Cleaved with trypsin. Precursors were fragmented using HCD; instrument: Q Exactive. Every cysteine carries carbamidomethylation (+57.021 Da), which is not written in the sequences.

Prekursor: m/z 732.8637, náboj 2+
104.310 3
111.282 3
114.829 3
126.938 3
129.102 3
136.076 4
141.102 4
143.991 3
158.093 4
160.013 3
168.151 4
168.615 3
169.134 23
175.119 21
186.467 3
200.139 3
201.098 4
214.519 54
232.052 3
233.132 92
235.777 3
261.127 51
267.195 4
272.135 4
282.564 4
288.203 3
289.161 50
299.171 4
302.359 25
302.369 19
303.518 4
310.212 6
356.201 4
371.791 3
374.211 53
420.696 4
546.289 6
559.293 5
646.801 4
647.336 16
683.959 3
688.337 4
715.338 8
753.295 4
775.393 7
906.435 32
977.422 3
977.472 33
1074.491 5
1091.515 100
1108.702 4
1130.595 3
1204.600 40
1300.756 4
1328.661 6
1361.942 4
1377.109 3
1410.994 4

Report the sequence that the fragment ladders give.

For the precursor at m/z 732.8637 in charge state 2+, the neutral mass is 1463.713 Da.

y ladder, starting at 19.018 for water plus a proton, read from the C-terminus:
y1 175.119: +156.101 = R
y2 288.203: +113.084 = L/I
y4 546.289: +258.086 = perhaps E + E
y5 647.336: +101.047 = T
y6 775.393: +128.057 = Q
y7 906.435: +131.042 = M
y8 977.472: +71.037 = A
y9 1091.515: +114.043 = N
y10 1204.600: +113.085 = L/I
What remains between the final y ion and the whole peptide (MH+)? 260.12 = a gap that may be L/I + M(+15.99), or P + Y (this step gives no order)

The b ions, taken from the N-terminus, build up from a proton (1.007):
b2 261.127: +260.120 = a gap that may be L/I + M(+15.99), or P + Y (this step gives no order)
b3 374.211: +113.084 = L/I
b5 559.293: +185.082 = a gap that may be A + N, or G + Q (this step gives no order)

From these steps alone: [260.120]LNAMQT[258.086]LR. Mass does not tell L from I, so L stands for either.

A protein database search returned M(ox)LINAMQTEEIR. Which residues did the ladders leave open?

260.120 = M(ox)L (calculated 260.119)
258.086 = EE (calculated 258.085)
Calculated mass 1463.711 Da; observed 1463.713 Da.

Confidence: 99%
Peaks accounted for:
- 158.093: y1-NH3
- 175.119: y1
- 233.132: a2
- 261.127: b2
- 288.203: y2
- 299.171: int(INA)
- 310.212: b3-CH4SO
- 356.201: b3-H2O
- 374.211: b3
- 546.289: y4
- 559.293: b5
- 647.336: y5
- 775.393: y6
- 906.435: y7
- 977.472: y8
- 1074.491: y9-NH3
- 1091.515: y9
- 1204.600: y10